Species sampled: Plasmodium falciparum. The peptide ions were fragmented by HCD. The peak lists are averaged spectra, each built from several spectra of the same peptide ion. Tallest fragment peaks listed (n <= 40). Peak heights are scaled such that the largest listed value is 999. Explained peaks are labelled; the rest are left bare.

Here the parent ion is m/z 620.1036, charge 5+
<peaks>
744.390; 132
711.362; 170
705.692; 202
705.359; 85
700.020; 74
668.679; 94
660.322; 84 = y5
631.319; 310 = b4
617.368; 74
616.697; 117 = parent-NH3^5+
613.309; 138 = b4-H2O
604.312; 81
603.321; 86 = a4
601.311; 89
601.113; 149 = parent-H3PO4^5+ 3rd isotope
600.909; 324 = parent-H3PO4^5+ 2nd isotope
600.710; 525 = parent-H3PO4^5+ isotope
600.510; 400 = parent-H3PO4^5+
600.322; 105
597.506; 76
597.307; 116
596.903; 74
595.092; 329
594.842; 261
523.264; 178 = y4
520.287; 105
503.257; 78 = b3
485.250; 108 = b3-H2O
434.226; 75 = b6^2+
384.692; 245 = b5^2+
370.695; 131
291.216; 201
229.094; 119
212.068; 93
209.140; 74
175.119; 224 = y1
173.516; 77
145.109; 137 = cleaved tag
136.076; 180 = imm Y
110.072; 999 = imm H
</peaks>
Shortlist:
* [+144.1021]-EQTQHVQEQTY[+79.9663]ERK[+144.1021]PSVHSFNR (prob. 0.60)
* [+144.1021]-EQTQHVQEQTYERK[+144.1021]PS[+79.9663]VHSFNR (prob. 0.25)
* [+144.1021]-EQTQHVQEQT[+79.9663]YERK[+144.1021]PSVHSFNR (prob. 0.05)
From protein: Cytoadherence-linked asexual protein 3.1 (CLAG3.1, O77310); Location: 1177-1198; Species: Plasmodium falciparum